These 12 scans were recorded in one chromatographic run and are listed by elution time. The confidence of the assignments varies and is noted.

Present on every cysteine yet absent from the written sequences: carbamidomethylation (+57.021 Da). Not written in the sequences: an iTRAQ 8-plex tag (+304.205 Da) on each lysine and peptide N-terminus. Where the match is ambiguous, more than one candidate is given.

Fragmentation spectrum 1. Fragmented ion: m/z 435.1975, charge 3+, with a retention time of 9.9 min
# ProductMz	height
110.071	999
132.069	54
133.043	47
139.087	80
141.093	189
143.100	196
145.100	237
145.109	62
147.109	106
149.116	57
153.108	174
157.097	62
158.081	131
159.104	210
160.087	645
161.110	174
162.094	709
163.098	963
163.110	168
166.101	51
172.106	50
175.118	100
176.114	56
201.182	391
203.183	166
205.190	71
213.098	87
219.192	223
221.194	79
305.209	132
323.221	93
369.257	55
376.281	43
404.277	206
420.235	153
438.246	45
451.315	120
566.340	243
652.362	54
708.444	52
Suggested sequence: no reliable match

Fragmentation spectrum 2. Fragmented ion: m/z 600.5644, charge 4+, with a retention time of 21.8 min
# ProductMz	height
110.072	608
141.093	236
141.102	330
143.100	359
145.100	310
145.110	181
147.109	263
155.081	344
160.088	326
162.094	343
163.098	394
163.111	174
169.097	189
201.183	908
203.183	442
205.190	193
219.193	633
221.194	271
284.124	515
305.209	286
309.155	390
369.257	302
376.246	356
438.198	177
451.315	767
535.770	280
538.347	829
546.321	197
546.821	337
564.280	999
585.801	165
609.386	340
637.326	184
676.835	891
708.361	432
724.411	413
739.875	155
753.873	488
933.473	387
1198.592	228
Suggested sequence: ATCAPQHGAPGPGPADASK isolated at M+1 0.99
Ion assignments:
y1 451.32
y2 538.35
y3 609.39
y4 724.41
b1 376.25
b3 637.33
b4 708.36
b6 933.47
b7++ 535.77
b8++ 564.28
b9 1198.59
b11++ 676.84
b13++ 753.87
internal-AP-CO 141.10
internal-PG 155.08
internal-AP 169.10
internal-PAD 284.12
internal-PGPG 309.16
internal-PGPAD 438.20
immonium H 110.07
cleaved tag 305.21

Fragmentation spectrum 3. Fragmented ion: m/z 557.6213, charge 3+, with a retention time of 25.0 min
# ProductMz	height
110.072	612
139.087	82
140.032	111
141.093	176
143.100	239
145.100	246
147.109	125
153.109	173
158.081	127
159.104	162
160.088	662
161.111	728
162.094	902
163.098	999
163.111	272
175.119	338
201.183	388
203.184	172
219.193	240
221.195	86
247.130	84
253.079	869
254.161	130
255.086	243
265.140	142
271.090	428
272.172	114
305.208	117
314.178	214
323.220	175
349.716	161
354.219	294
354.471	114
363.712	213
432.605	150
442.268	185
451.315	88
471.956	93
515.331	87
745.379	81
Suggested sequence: HDPRDDDLNLR isolated at M+1 0.45; else none of these 0.55
Ion assignments:
y1 175.12
y4 515.33
y6 745.38
b1 442.27
immonium H 110.07

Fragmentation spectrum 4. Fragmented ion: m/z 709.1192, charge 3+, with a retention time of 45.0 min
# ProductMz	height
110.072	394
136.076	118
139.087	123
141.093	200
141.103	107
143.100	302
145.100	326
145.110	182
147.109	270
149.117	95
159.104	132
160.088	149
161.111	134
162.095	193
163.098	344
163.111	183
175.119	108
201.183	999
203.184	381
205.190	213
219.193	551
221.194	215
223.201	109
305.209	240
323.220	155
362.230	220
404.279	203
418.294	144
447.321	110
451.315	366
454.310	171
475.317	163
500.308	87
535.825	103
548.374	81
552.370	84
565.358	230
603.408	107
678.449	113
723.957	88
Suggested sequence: GIKPVTLELGGK isolated at M+1 0.99
Ion assignments:
y1 451.32
y3 565.36
b1 362.23
b2 475.32
b3++ 454.31
b5++ 552.37
b8++ 723.96
a2 447.32
cleaved tag 305.21

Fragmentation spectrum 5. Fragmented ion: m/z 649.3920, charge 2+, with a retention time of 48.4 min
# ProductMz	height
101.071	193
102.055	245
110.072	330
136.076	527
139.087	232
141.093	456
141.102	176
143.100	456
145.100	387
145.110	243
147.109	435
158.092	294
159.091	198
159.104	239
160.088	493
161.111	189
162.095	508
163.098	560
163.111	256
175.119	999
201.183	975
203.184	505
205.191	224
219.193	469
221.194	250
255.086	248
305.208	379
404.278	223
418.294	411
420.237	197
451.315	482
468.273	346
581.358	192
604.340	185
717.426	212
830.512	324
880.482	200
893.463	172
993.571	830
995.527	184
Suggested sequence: YLLGTSLAR 0.99
Ion assignments:
y1 175.12
y6 604.34
y7 717.43
y8 830.51
b1 468.27
b2 581.36
y1-NH3 158.09
immonium Y 136.08

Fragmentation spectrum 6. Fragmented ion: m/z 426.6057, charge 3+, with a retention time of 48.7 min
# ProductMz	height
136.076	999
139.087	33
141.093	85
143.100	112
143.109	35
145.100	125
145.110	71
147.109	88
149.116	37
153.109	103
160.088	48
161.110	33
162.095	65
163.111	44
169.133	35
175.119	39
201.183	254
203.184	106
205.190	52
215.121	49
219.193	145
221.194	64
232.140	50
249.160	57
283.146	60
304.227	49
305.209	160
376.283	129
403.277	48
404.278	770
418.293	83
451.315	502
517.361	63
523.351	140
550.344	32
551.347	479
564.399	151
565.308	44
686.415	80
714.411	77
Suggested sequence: VIVVITDGR isolated at M+2 0.90
Ion assignments:
y1 175.12
y2 232.14
b1 404.28
b2 517.36
a1 376.28

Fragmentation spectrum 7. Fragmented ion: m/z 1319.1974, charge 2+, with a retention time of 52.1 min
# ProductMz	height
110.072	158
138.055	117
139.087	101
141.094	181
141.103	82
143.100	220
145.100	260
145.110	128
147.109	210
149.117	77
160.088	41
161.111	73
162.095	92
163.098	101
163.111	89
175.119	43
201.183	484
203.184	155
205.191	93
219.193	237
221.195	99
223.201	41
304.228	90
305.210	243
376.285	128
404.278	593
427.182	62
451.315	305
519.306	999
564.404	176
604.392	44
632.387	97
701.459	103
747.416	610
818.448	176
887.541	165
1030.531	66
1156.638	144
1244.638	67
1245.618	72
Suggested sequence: VDIDAPDVDVHGPDWHLK isolated at M+1 0.99
Ion assignments:
y1 451.32
y2 564.40
y3 701.46
y4 887.54
y7 1156.64
b1 404.28
b2 519.31
b3 632.39
b4 747.42
b5 818.45
b7 1030.53
b9 1244.64
a1 376.29
a3 604.39
internal-PDVD 427.18
immonium H 110.07
cleaved tag 305.21

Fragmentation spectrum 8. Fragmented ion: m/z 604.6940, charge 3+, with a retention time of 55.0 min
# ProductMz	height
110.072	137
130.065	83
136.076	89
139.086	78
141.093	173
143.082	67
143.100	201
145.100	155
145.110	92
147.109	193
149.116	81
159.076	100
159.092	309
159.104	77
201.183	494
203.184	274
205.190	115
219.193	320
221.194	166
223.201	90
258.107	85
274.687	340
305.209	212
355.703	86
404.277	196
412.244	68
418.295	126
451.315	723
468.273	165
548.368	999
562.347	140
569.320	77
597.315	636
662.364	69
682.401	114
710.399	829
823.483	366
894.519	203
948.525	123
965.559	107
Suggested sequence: YEILAAN[Deamidated]AIPK 0.90
Ion assignments:
y1 451.32
y2 548.37
y2++ 274.69
b1 468.27
b2 597.32
b3 710.40
b4 823.48
b5 894.52
b6 965.56
a2 569.32
a3 682.40
internal-AA 143.08
internal-AAN[Deamidated] 258.11
immonium Y 136.08
cleaved tag 305.21

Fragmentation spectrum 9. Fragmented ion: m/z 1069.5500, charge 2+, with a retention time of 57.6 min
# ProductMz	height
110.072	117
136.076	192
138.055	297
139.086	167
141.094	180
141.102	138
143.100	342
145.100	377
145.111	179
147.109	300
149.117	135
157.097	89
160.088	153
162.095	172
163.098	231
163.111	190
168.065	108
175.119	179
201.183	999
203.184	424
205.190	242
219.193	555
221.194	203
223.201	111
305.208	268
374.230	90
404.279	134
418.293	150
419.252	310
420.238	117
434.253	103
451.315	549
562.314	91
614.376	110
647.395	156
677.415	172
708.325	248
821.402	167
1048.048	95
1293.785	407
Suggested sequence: NCELFEQLGEYK 0.70; else none of these 0.30
Ion assignments:
y1 451.32
y2 614.38
b1 419.25
b3 708.33
b4 821.40
immonium Y 136.08
cleaved tag 305.21

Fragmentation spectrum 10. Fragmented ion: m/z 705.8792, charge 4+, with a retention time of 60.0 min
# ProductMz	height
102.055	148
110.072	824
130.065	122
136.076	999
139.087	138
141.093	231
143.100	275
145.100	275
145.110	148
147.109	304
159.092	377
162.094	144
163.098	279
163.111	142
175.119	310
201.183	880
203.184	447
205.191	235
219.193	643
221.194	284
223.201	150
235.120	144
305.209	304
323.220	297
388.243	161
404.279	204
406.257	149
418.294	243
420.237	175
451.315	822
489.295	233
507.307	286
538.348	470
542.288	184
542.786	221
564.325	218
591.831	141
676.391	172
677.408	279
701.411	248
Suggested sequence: no reliable match

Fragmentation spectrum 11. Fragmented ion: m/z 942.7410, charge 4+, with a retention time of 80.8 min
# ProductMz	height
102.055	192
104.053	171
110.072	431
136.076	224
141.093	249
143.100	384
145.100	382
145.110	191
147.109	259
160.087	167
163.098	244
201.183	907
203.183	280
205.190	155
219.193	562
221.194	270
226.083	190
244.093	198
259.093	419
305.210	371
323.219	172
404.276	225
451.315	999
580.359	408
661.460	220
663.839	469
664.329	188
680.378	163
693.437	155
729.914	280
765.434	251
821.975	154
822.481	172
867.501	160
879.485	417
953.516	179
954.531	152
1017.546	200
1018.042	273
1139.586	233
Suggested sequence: EKLCYVALDFEQEMAM[Oxidation]AASSSSLEK isolated at M+2 0.30; else EKLCYVALDFEQEM[Oxidation]AMAASSSSLEK isolated at M+2 0.25; else none of these 0.45
Ion assignments for the first candidate:
y1 451.32
y2 580.36
y3 693.44
y5 867.50
y6 954.53
immonium E 102.06
immonium M 104.05
immonium Y 136.08
cleaved tag 305.21

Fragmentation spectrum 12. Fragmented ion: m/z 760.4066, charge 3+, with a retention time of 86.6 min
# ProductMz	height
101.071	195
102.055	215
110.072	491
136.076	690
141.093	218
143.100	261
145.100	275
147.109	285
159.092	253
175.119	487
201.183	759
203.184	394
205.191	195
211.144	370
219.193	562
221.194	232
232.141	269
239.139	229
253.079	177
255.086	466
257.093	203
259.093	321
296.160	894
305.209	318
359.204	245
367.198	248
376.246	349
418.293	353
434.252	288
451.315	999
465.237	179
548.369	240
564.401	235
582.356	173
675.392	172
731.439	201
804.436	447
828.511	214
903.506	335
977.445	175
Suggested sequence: ELQEVIALTSQELEESR isolated at M+1 0.75; else none of these 0.25
Ion assignments:
y1 175.12
y8 977.45
b1 434.25
b3 675.39
b4 804.44
b5 903.51
immonium Q 101.07
immonium E 102.06
cleaved tag 305.21

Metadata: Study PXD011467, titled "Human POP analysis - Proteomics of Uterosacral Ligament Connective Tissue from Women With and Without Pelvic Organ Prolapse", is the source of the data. The sample derives from Homo sapiens. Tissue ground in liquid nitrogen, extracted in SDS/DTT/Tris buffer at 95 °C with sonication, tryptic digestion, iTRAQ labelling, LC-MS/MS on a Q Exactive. Experimental condition: material: uterosacral ligament connective tissue. For digestion, trypsin was used. Measurements were performed with Q Exactive as the instrument.